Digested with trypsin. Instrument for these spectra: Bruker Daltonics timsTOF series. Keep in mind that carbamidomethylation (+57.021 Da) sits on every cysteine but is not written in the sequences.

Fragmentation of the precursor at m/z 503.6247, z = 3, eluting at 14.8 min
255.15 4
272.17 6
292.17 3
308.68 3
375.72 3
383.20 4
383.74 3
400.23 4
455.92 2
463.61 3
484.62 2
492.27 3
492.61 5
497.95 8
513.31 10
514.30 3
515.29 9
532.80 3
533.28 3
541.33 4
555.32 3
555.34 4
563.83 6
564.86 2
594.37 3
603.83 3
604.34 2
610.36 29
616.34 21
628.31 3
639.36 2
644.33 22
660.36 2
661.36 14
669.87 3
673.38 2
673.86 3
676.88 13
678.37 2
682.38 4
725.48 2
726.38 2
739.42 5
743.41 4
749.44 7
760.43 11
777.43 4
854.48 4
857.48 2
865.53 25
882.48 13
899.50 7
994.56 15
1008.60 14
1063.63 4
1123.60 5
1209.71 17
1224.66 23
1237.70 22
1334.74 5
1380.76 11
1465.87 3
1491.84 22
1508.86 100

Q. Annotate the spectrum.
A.
255.15  y2-NH3
272.17  y2
383.20  y3-NH3
383.74  y6 2+
400.23  y3
497.95  parent-NH3 3+
513.31  y4
515.29  b4
555.32  b9 2+
603.83  y10-H2O 2+
610.36  y5
616.34  a5
644.33  b5
682.38  y11-NH3 2+
726.38  b6-NH3
743.41  b6
749.44  y6-NH3
865.53  y7
882.48  b7-NH3
899.50  b7
994.56  y8
1123.60  y9
1209.71  a10
1224.66  y10
1237.70  b10
1334.74  b11
1380.76  y11
1508.86  parent

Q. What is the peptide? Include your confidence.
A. KRTEEVRPLQPR - confident, 99%

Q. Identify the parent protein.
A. Uncharacterized protein YncE (yncE, Q8X9X2, Escherichia coli), residues 133 to 144.